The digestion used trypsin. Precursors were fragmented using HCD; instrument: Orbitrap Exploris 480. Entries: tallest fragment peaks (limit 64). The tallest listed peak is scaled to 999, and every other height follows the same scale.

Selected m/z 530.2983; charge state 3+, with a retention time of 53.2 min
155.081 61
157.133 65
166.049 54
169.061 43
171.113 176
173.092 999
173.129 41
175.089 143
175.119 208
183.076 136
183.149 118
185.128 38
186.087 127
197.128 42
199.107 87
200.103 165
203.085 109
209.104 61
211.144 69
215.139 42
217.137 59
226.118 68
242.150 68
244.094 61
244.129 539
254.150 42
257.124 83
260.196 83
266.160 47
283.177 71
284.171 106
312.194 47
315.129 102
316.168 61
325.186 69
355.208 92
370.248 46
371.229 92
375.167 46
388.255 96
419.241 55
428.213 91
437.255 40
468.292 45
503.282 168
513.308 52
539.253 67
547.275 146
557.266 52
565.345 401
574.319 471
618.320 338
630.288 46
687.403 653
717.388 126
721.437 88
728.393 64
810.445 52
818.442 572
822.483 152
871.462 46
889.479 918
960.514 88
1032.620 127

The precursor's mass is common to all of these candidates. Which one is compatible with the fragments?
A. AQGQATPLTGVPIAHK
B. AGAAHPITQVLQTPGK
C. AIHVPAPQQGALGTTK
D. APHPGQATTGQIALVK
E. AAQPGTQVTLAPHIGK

The answer is A.

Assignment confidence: 0.99
Fragment ions:
565.35: y5
200.10: b2
822.48: y8
183.08: b2-NH3
1032.62: y10
284.17: y2
355.21: y3
721.44: y7
257.12: b3
283.18: y5 2+
539.25: b6-H2O
557.27: b6
266.16: y2-H2O
468.29: y4
Further peaks fit a co-eluting peptide: TAAMLADQLK/2 at m/z 531.29, with b2 173.09, b3 244.13, y2 260.20, b4 375.17, y3 388.26, y4 503.28, y5 574.32, y6 687.40, y7 818.44, y8 889.48, y9 960.51